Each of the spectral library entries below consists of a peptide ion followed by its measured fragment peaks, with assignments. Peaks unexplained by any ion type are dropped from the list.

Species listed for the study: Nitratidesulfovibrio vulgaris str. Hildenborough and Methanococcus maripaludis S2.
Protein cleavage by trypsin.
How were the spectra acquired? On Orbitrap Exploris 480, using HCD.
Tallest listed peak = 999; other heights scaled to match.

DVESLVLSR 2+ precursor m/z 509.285
(102.056, 68)(imm E) (175.120, 188)(y1) (187.108, 999)(a2) (201.124, 50)(int(SL)) (215.104, 297)(b2) (262.153, 89)(y2) (344.148, 56)(b3) (375.237, 282)(y3) (413.167, 91)(b4-H2O) (474.306, 382)(y4)
(500.284, 82)(p-H2O²⁺) (587.390, 154)(y5) (674.423, 619)(y6) (785.456, 152)(y7-H2O) (803.466, 925)(y7) (884.528, 42)(y8-H2O)
Confidence: 99%

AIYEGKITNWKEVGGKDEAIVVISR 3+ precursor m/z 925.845
(136.076, 598)(imm Y) (157.134, 798)(a2) (175.120, 445)(y1) (185.129, 440)(b2) (186.124, 143)(int(GK)) (293.114, 242)(int(YE)) (348.194, 287)(b3) (350.138, 105)(int(YEG)) (375.233, 102)(y3) (474.307, 162)(y4)
(477.240, 155)(b4) (573.375, 212)(y5) (622.359, 149)(y12²⁺) (662.362, 104)(b6) (671.890, 222)(y13²⁺) (686.455, 155)(y6) (717.385, 195)(b12²⁺) (736.412, 166)(y14²⁺) (757.496, 183)(y7) (766.908, 117)(b13²⁺)
(775.434, 258)(b7) (800.467, 135)(y15²⁺) (864.467, 872)(y23³⁺) (886.546, 223)(y8) (887.976, 174)(b16²⁺) (893.487, 118)(y16²⁺) (902.159, 121)(y24³⁺) (919.837, 221)(p-H2O³⁺) (920.169, 450)(p-NH3³⁺) (950.532, 160)(y17²⁺)
(1001.046, 605)(y18²⁺) (1001.554, 999)(y9) (1057.596, 645)(y19²⁺) (1121.650, 188)(y20²⁺) (1150.143, 732)(y21²⁺) (1186.674, 185)(y11) (1214.664, 335)(y22²⁺) (1243.709, 497)(y12) (1296.202, 432)(y23²⁺) (1342.784, 174)(y13)
(1471.823, 145)(y14)
Confidence: 99%

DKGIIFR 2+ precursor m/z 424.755
(120.081, 383)(imm F) (158.093, 13)(y1-NH3) (175.120, 152)(y1) (199.109, 13)(b4-NH3²⁺) (226.120, 162)(b2-H2O) (227.104, 26)(b2-NH3) (244.130, 82)(b2) (283.142, 21)(b3-H2O) (284.200, 14)(int(GII)) (301.152, 33)(b3)
(305.163, 29)(y2-NH3) (322.188, 46)(y2) (358.728, 57)(y6-NH3²⁺) (367.242, 127)(y6²⁺) (386.241, 26)(a4) (414.238, 23)(b4) (415.749, 81)(p-H2O²⁺) (416.243, 50)(p-NH3²⁺) (418.249, 22)(y3-NH3) (435.273, 193)(y3)
(548.357, 135)(y4) (605.380, 999)(y5)
Confidence: 99%